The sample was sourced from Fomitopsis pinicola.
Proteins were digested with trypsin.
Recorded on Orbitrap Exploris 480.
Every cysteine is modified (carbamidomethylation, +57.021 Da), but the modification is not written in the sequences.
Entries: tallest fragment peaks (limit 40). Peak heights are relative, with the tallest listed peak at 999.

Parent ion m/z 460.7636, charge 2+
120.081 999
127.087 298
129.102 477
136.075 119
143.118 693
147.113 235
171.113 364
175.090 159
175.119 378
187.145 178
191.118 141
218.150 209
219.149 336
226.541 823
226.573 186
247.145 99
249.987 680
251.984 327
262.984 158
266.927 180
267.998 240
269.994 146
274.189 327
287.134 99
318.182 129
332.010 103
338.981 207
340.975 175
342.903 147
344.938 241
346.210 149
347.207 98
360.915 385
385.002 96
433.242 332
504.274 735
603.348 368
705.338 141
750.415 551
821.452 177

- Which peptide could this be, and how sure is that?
  VAFVASGAAK, probability 0.99

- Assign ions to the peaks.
  F immonium = 120.081, y1-H2O = 129.102, a2 = 143.118, y1 = 147.113, b2 = 171.113, y2 = 218.150, int. FV-CO = 219.149, int. FV = 247.145, int. ASGA = 287.134, b3 = 318.182, y4 = 346.210, y5 = 433.242, y6 = 504.274, y7 = 603.348, y8 = 750.415, y9 = 821.452